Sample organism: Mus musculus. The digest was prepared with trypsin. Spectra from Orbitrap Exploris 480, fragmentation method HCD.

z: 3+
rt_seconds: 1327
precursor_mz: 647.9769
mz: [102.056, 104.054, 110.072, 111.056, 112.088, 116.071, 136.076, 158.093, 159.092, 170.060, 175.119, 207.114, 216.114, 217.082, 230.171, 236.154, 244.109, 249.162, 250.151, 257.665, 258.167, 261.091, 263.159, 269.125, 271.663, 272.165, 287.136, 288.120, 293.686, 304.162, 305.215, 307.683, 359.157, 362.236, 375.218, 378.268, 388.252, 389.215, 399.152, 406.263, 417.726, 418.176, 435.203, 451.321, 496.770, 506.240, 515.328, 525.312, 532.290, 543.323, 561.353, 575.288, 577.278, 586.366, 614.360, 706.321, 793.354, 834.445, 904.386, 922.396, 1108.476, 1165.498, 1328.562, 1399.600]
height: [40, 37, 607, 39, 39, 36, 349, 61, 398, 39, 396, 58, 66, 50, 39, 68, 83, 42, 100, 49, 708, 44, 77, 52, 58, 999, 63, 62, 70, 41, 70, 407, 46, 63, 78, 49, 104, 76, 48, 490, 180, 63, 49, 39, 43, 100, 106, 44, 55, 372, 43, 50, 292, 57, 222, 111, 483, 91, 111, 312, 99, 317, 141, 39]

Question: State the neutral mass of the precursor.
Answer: Computed: 1940.909 Da. Method: (m/z − 1.00728) × 3.

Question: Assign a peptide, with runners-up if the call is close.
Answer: (tmtpro)-THAYGWESEAAMER (almost certain)

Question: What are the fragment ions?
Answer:
mz,ion
175.119,y1
304.162,y2
435.203,y3
506.240,y4
577.278,y5
706.321,y6
793.354,y7
922.396,y8
1108.476,y9
1165.498,y10
1328.562,y11
1399.600,y12
406.263,b1
543.323,b2
272.165,b2(2+)
614.360,b3
307.683,b3(2+)
389.215,b4(2+)
834.445,b5
417.726,b5(2+)
575.288,b7(2+)
158.093,y1-NH3
287.136,y2-NH3
418.176,y3-NH3
904.386,y8-H2O
525.312,b2-H2O
263.159,b2-H2O(2+)
378.268,a1
515.328,a2
586.366,a3
216.114,GW-CO internal
217.082,ES internal
244.109,GW internal
261.091,ME internal
288.120,SEA internal
359.157,SEAA internal
102.056,immonium E
104.054,immonium M
110.072,immonium H
112.088,immonium R-NH3
136.076,immonium Y
159.092,immonium W
305.215,intact tag

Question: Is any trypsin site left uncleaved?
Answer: No, none.